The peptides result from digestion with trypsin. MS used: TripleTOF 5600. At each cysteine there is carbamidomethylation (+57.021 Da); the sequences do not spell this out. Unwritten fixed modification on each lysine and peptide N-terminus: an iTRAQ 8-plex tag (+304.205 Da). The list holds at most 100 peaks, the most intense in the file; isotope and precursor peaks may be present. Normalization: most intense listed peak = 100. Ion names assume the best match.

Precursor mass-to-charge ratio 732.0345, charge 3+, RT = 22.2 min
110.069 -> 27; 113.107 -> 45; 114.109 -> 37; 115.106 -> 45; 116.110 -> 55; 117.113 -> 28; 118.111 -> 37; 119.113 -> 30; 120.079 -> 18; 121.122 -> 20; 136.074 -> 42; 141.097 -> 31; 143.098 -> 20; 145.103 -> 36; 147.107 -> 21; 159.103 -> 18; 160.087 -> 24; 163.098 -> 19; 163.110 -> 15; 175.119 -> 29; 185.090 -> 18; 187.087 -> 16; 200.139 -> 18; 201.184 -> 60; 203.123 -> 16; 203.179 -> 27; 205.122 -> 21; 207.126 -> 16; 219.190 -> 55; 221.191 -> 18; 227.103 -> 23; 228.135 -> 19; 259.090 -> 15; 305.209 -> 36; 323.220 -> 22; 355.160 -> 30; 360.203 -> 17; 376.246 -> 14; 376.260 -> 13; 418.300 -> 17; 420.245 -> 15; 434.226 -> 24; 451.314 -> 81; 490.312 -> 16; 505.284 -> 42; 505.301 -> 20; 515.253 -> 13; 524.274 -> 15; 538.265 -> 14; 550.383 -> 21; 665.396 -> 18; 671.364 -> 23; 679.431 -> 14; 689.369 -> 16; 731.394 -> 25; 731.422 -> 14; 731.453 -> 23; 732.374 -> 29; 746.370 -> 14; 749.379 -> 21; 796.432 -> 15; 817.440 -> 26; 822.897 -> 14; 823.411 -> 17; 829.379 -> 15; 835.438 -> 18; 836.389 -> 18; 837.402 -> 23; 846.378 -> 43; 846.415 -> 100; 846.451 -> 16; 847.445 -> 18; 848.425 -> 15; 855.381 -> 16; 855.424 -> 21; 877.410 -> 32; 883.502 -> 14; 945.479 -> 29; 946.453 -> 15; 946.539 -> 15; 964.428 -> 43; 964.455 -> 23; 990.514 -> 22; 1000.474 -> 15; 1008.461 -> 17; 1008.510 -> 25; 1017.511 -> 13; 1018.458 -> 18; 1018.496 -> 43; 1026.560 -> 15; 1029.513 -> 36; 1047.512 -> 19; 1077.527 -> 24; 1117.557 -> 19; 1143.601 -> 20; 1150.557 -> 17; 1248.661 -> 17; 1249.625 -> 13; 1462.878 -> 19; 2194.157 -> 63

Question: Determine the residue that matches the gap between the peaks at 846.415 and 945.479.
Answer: The match is valine (V): gap 99.064, residue mass 99.068.

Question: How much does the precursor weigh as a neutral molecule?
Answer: 2193.082 Da, calculated as (m/z − 1.00728) × 3.

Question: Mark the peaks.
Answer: 175.12 = y1, 434.23 = y3, 846.42 = y7, 945.48 = y8, 376.25 = b1, 505.28 = b2, 689.37 = b4, 817.44 = b5, 1047.51 = b7, 1249.63 = b9, 829.38 = y7-17, 836.39 = y15-18^2, 671.36 = b4-18, 1029.51 = b7-18, 113.11 = reporter, 114.11 = reporter, 115.11 = reporter, 116.11 = reporter, 117.11 = reporter, 118.11 = reporter, 119.11 = reporter, 121.12 = reporter

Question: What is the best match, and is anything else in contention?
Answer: AEPSQETMAVPSLDMQR - 99%

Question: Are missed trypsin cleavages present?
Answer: It has none.

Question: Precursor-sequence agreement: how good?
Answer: Theoretical m/z 732.0310; mass error +4.7 ppm.

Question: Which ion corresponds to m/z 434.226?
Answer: The ion at m/z 434.226 is y3, corresponding to the last 3 residues (MQR), charge 1+.

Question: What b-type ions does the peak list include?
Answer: b1, b2, b4, b5, b7 and b9.